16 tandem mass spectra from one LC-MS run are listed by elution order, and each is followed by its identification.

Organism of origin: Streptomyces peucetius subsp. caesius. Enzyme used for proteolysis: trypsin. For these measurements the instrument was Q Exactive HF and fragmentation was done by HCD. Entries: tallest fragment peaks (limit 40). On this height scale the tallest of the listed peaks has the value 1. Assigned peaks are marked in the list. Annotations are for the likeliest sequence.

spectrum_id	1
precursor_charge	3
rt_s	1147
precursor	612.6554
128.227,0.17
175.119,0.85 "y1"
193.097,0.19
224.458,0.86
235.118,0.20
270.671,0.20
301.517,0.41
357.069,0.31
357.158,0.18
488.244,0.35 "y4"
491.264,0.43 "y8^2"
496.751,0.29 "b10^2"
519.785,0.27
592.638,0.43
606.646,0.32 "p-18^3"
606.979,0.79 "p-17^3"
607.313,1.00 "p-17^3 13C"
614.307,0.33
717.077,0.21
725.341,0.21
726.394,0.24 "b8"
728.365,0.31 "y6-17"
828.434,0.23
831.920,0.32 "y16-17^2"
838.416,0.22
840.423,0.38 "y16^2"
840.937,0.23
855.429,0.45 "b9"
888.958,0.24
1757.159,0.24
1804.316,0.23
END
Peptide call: RAAAVEAGEHVTRPSER [90%]
Formula: C75H126N28O26
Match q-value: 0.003
Source protein: uroporphyrinogen-III C-methyltransferase (OGH68_20800, A0ABY6I9I9)
Taxon: Streptomyces peucetius

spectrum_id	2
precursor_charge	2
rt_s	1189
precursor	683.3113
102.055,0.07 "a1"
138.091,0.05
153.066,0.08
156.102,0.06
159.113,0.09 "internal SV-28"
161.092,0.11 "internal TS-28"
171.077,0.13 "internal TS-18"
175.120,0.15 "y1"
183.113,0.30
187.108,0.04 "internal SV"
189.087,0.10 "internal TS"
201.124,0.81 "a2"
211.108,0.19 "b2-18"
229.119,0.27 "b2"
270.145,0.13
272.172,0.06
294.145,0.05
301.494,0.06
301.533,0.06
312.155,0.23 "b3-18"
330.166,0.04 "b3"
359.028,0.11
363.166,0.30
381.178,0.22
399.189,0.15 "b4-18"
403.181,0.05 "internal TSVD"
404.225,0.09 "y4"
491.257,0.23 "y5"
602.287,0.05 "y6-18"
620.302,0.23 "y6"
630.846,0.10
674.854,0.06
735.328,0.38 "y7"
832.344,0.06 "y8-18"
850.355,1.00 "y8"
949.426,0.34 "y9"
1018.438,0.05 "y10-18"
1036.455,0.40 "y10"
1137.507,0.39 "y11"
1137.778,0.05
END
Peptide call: EVTSVDDESGTAR [99%]
Formula: C53H88N16O26
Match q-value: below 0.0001

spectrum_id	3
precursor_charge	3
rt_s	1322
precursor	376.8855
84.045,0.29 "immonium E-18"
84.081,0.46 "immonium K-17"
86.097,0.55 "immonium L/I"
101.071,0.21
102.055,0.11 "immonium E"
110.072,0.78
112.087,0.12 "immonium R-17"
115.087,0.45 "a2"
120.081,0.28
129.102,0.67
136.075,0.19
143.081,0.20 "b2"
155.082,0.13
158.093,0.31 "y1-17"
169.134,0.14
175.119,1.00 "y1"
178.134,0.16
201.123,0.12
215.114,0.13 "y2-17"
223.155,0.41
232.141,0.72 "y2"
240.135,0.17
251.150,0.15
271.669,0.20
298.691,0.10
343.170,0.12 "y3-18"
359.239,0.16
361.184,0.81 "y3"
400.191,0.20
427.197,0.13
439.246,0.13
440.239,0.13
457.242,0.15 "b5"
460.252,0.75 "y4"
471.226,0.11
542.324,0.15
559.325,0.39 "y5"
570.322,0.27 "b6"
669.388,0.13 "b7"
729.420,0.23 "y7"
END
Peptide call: AAEKGIVVEGR [99%]
Formula: C48H85N15O16
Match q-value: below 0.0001
Source protein: Cytidylate kinase (cmk, A0ABY6I2Z1)
Taxon: Streptomyces peucetius

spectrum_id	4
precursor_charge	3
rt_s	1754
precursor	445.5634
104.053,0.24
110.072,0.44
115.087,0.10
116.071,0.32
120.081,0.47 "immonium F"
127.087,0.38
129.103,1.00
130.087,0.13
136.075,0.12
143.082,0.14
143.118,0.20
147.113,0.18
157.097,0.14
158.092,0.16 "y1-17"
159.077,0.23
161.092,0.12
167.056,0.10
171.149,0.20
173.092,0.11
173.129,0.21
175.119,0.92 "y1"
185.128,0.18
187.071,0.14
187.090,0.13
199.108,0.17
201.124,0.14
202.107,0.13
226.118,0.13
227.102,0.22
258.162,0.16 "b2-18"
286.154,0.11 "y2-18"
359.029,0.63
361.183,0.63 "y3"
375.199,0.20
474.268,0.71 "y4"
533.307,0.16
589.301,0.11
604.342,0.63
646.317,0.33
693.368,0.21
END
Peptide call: KFDAEGNVIGER [90%]
Formula: C57H91N17O20
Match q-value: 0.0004

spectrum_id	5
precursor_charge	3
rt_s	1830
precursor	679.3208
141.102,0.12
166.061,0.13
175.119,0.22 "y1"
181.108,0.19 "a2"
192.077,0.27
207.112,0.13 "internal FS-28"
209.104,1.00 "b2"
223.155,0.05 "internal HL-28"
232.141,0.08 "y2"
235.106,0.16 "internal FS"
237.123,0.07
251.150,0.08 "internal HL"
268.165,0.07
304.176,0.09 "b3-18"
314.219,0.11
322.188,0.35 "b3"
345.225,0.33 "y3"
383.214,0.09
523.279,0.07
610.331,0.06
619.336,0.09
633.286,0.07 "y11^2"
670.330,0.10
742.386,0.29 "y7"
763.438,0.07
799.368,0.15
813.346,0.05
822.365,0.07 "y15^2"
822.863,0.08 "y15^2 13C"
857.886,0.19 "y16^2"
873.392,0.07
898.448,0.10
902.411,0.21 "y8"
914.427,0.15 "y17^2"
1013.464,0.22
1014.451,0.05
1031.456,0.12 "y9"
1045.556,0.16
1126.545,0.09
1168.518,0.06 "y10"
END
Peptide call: AHLAFSSGPHEC[Carbamidomethyl]PGQDIGR [99%]
Formula: C86H130N28O28S
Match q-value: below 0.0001

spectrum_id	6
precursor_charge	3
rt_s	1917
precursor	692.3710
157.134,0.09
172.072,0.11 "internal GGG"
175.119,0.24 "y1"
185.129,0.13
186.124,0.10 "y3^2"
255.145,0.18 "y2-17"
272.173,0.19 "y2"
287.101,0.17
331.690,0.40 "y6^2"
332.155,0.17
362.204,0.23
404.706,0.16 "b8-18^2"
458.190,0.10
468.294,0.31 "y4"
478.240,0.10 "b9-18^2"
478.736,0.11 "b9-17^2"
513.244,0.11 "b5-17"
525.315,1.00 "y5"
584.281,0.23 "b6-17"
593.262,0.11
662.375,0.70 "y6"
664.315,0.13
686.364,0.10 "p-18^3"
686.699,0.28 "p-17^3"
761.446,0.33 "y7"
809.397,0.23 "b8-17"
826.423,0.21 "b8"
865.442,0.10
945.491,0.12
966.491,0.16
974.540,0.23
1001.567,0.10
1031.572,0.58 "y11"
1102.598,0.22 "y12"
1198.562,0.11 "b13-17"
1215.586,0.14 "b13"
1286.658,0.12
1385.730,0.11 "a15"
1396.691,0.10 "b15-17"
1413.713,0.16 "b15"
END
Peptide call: QGSTRAPQFAGGGVVHGPVPR [99%]
Formula: C90H143N31O26
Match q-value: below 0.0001
Source protein: Large ribosomal subunit protein uL4 (rplD, A0ABY6IA68)
Taxon: Streptomyces peucetius

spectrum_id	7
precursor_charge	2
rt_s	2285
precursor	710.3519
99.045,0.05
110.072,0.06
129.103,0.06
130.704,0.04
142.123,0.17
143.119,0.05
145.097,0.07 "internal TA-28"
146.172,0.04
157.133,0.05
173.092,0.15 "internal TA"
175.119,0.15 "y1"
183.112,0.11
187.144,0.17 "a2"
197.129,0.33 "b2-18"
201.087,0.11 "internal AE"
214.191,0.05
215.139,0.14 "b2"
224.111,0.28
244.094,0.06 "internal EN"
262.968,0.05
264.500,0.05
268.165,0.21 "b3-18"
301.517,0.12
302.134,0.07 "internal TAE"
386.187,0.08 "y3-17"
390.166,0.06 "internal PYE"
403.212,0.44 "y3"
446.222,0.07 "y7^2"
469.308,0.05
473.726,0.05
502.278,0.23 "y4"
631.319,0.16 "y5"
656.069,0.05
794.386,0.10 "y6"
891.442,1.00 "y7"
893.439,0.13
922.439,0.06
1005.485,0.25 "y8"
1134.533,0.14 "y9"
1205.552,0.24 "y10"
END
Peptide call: ITAENPYEVPMR [99%]
Formula: C62H98N16O20S
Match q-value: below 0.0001
Source protein: Fumarate reductase/succinate dehydrogenase flavoprotein subunit (OGH68_33750, A0ABY6IG16)
Taxon: Streptomyces peucetius

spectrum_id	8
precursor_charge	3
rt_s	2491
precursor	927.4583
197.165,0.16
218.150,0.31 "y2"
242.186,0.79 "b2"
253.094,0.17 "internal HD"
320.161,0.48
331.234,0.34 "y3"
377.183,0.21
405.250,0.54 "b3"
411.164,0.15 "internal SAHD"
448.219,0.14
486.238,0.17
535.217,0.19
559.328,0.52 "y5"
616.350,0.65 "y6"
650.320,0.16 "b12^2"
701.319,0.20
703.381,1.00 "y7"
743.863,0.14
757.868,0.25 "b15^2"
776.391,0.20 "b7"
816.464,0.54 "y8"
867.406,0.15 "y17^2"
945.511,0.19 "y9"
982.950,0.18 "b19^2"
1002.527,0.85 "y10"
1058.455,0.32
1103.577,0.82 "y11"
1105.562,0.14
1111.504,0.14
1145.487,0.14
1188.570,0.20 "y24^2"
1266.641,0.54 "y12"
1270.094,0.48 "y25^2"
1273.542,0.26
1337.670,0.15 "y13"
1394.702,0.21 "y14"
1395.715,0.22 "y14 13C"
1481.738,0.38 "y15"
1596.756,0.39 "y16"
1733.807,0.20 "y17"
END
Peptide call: IKYGAQDISAHDSGAYTGEISGPMLAK [99%]
Formula: C121H190N32O41S
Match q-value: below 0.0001
Source protein: Triosephosphate isomerase (tpiA, A0ABY6I3E8)
Taxon: Streptomyces peucetius

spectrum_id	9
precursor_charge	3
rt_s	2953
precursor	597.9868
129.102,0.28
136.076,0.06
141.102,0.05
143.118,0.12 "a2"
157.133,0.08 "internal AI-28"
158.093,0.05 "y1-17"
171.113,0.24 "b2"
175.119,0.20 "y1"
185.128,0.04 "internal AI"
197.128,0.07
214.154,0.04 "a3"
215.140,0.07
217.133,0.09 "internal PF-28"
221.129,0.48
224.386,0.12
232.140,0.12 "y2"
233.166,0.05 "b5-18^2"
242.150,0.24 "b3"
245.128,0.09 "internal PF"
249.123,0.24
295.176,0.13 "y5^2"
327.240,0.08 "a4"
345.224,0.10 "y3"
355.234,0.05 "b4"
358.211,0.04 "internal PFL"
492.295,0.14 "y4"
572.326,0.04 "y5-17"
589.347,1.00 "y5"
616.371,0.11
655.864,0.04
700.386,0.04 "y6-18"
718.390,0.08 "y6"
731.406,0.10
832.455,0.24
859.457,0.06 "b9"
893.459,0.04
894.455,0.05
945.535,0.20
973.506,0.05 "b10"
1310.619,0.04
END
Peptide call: LGAIKFGGDNTEPFLGR [99%]
Formula: C81H126N22O24
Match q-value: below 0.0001
Source protein: ATP-dependent zinc metalloprotease FtsH (ftsH, A0ABY6I9C2)
Taxon: Streptomyces peucetius

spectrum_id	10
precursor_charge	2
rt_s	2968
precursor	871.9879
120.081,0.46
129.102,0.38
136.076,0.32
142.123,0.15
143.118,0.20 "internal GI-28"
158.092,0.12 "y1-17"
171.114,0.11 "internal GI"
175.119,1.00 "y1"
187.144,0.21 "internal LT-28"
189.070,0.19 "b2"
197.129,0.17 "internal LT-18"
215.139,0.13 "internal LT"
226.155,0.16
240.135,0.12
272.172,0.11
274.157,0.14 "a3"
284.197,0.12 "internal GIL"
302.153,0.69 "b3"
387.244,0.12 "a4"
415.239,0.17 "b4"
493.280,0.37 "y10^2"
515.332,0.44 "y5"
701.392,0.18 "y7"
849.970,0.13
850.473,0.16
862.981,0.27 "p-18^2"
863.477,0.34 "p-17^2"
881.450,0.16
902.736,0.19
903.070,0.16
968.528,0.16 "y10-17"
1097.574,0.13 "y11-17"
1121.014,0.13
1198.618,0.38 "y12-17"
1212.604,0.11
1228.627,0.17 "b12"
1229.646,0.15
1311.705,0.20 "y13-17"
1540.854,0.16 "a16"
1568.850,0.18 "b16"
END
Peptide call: MGILLTEGARGEGGILR [90%]
Formula: C74H131N23O23S
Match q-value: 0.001
Source protein: Succinate dehydrogenase flavoprotein subunit (sdhA, A0ABY6ICP4)
Taxon: Streptomyces peucetius

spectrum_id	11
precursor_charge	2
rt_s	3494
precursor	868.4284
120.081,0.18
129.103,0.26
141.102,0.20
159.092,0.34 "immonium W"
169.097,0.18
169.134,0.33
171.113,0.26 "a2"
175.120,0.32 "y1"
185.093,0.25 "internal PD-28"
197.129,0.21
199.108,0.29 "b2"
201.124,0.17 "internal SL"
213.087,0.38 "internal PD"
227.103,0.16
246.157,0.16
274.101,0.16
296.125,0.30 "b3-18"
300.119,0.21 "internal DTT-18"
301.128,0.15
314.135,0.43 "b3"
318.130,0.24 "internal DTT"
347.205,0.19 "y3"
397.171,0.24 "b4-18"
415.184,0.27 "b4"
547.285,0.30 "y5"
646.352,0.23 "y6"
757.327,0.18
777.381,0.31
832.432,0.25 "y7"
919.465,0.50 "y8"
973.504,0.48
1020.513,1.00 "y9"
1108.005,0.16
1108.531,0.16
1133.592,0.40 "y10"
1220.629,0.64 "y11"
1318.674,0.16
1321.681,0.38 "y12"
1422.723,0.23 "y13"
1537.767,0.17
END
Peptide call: TPDTTSLTSWVAEATR [99%]
Formula: C74H118N20O28
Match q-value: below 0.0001

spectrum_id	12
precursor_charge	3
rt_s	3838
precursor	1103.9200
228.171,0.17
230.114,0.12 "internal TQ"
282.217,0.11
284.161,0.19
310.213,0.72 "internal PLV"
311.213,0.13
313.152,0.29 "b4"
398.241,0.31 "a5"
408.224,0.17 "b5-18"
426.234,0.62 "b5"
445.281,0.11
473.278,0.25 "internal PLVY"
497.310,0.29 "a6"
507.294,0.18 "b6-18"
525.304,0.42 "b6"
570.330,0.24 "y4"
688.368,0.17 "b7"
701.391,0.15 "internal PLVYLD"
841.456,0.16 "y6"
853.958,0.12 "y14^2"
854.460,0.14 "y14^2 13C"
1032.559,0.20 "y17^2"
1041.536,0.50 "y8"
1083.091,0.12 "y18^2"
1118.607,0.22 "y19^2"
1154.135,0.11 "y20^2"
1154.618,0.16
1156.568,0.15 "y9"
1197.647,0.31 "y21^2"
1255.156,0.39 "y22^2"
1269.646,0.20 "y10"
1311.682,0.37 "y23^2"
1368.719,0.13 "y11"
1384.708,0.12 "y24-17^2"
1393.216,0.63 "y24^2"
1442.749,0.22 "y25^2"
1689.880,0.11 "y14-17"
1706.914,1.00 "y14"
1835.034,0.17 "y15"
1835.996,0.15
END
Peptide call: SGAPLVYLDSAATTQKPLQVLDAERDFYLK [99%]
Formula: C150H237N37O47
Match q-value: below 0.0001

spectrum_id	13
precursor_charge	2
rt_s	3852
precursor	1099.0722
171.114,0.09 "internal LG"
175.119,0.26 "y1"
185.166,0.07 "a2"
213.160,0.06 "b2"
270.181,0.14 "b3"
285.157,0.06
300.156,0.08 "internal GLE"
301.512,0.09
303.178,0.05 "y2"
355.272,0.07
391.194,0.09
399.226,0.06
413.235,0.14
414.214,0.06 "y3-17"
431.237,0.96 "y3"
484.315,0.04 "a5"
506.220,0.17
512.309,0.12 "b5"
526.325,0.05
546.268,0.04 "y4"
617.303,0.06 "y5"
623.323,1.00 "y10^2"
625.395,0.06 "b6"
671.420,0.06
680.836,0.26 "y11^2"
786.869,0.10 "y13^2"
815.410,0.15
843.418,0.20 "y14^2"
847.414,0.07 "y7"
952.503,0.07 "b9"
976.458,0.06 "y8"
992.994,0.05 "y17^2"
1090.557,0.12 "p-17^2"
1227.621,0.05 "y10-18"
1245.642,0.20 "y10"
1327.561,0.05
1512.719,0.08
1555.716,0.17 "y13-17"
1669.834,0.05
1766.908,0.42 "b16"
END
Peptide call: VLGLELPDDIREMVADQQR [99%]
Formula: C93H157N27O32S
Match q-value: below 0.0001

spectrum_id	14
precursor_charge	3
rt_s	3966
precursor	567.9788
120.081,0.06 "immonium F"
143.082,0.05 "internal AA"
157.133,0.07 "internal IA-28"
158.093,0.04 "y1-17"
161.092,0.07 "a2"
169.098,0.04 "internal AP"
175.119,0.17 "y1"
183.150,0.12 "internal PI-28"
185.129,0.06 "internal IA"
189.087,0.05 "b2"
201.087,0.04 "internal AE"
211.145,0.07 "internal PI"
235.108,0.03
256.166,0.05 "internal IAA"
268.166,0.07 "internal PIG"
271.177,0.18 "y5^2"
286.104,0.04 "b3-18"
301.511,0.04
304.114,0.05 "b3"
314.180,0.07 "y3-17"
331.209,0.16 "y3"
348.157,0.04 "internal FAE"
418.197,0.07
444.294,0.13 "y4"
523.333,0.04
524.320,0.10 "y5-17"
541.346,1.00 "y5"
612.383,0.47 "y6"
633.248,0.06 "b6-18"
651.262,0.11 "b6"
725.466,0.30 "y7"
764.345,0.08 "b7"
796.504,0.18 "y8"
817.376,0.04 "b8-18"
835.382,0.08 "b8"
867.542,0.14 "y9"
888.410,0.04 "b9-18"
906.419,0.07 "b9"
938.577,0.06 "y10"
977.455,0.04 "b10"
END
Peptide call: TSDFAEIAAALAPIGVR [99%]
Formula: C76H124N20O24
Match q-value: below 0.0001

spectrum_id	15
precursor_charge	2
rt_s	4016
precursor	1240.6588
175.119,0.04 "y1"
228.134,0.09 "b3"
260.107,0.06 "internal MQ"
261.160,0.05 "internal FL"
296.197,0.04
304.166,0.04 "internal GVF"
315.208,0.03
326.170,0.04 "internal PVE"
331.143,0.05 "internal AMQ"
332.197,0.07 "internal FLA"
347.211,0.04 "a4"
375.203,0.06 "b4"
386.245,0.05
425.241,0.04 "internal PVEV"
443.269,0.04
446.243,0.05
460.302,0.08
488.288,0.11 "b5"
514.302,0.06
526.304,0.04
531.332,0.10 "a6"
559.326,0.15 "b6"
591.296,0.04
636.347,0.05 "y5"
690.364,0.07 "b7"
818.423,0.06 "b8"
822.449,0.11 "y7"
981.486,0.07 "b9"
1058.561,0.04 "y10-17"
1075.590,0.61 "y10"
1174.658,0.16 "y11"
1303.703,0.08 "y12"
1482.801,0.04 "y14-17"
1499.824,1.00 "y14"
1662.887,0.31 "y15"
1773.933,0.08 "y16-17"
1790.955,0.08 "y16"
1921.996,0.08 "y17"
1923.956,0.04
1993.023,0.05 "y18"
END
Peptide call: AGVFLAMQYPVEVPGVSVSNFLR [99%]
Formula: C115H178N28O31S
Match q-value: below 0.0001
Source protein: Fe-S cluster assembly ATPase SufC (sufC, A0ABY6I3L4)
Taxon: Streptomyces peucetius

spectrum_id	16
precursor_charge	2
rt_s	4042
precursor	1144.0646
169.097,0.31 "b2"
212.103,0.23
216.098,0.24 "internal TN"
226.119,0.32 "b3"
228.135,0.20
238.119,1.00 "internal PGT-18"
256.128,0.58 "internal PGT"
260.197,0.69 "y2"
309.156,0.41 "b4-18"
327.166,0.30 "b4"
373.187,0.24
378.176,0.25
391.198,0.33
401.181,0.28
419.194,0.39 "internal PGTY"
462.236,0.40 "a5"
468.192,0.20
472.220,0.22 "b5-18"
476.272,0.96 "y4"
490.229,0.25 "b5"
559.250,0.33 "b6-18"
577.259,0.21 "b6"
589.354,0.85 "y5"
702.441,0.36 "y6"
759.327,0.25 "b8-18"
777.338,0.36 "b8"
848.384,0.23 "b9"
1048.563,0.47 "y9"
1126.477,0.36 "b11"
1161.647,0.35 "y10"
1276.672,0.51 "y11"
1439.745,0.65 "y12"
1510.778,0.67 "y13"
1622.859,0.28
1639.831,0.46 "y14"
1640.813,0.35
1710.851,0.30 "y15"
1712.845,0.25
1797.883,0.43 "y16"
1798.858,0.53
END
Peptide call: APGTYSAEAYDITNMIISEIK [99%]
Formula: C101H159N23O35S
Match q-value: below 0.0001